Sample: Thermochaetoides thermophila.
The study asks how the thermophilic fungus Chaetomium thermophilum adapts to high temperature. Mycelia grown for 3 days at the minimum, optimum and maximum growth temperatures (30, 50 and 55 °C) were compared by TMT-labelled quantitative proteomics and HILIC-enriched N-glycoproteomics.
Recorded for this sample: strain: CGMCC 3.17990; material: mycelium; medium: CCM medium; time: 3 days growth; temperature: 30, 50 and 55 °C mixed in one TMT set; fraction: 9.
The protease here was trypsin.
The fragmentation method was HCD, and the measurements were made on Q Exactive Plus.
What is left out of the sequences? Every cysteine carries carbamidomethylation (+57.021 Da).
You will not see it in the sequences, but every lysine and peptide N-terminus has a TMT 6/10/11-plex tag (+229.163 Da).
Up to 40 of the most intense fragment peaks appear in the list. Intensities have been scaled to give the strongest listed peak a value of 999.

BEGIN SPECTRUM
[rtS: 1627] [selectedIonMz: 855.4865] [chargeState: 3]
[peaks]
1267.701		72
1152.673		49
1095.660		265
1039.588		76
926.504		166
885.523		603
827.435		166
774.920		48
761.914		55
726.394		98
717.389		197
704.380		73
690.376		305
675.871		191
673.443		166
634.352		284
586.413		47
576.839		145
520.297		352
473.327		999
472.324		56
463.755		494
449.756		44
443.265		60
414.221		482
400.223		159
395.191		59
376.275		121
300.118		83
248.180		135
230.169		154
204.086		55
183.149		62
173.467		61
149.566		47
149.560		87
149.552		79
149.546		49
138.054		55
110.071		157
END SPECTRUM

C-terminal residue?
It is lysine (K).

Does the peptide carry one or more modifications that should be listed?
No modifications to list.

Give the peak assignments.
{"376.275": "y1+", "473.327": "y2+", "586.413": "y3+", "673.443": "y4+", "885.523": "y6+", "443.265": "y6++", "1095.660": "y8+", "690.376": "b4+", "827.435": "b5+", "414.221": "b5++", "926.504": "b6+", "463.755": "b6++", "1039.588": "b7+", "520.297": "b7++", "1152.673": "b8+", "576.839": "b8++", "1267.701": "b9+", "634.352": "b9++", "675.871": "b10-H2O++", "726.394": "b11-H2O++", "774.920": "b12-H2O++", "300.118": "internal PDS", "110.071": "Imm-H", "230.169": "intact tag"}

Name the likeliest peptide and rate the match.
1. AFNQHVLLDTTPLPDSIPK, 99%